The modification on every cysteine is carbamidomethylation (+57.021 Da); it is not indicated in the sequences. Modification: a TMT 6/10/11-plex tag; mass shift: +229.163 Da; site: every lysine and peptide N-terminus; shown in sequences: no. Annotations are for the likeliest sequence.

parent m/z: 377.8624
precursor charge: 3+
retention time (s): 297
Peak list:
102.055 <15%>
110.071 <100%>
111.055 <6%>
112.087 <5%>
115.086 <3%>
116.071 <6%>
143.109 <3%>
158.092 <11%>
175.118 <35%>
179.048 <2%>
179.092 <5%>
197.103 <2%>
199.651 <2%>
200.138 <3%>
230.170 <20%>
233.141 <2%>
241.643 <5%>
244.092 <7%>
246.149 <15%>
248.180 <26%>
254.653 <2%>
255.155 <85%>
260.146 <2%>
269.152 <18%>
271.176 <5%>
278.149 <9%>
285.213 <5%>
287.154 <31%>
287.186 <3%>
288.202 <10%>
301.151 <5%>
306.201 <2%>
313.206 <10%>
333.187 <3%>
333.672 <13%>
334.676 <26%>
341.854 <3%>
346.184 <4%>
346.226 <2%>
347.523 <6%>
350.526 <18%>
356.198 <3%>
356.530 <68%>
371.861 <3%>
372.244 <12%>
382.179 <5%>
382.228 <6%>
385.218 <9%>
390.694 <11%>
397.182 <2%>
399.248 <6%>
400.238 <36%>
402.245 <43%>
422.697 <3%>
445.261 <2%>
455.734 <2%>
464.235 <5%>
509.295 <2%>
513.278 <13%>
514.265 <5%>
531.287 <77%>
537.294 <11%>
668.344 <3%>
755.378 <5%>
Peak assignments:
mz,ion
175.118,y1 +R
288.202,y2 +I
402.245,y3 +N
531.287,y4 +E
668.344,y5 +H
334.676,y5 2+
755.378,y6 +S
464.235,b2 +M(+15.99)S
301.151,b3 2+ +H
422.697,b5 2+ +EN
158.092,y1-NH3
271.176,y2-NH3
385.218,y3-NH3
513.278,y4-H2O
514.265,y4-NH3
400.238,b2-CH4SO
537.294,b3-CH4SO
356.530,parent-CH4SO 3+
371.861,parent-H2O 3+
244.092,int EN
102.055,imm E
110.071,imm H
112.087,imm R-NH3
230.170,tag ion
Rank 1: M(+15.99)SHENIR, probability 99%
Monoisotopic mass: 1130.5705 Da
Intensity explained: 60%
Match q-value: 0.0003
Organism: Qipengyuania flava
Measured neutral mass: 1130.565 Da

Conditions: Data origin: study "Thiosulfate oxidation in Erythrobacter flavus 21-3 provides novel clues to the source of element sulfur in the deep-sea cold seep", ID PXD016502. Organism of origin: Qipengyuania flava. The sample: strain: 21-3; genome: CP032228; material: cells; genotype: wild type; medium: 2216E marine broth in artificial seawater. Peptides were produced with trypsin as the protease. For these measurements the instrument was Q Exactive Plus and fragmentation was done by HCD.